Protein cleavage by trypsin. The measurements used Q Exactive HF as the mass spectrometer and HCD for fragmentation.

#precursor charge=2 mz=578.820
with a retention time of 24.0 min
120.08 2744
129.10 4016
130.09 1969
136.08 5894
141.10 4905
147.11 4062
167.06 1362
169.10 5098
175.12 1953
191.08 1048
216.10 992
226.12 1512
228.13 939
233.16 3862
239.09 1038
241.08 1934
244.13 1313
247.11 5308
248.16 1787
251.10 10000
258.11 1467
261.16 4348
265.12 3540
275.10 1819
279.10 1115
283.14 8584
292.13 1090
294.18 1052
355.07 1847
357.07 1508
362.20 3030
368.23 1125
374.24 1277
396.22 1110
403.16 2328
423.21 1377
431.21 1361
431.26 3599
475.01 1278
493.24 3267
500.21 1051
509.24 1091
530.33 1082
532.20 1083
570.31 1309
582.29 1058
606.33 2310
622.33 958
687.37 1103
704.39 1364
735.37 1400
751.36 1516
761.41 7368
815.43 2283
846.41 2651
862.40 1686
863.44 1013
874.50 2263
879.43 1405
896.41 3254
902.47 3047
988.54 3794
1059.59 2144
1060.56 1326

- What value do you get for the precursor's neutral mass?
  The calculation (m/z − 1.00728) × 2 returns 1155.625 Da.

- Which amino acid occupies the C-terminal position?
  K, that is, lysine.

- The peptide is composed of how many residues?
  Residue count: 12.

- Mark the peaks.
    147.11 y1 +K
  261.16 y2 +N
  374.24 y3 +I
  431.26 y4 +G
  530.33 y5 +V
  704.39 y7 +SS
  761.41 y8 +G
  874.50 y9 +L
  988.54 y10 +N
  1059.59 y11 +A
  169.10 b2 +PA
  283.14 b3 +N
  396.22 b4 +L
  129.10 y1-18
  130.09 y1-17
  244.13 y2-17
  687.37 y7-17
  141.10 a2
  368.23 a4
  570.31 p-17^2+

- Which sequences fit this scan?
  PANLGSSVGINK
Est. probability: 99%

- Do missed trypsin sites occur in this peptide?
  No.

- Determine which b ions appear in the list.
  b2, b3 and b4.

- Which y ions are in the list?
  y1, y2, y3, y4, y5, y7, y8, y9, y10 and y11.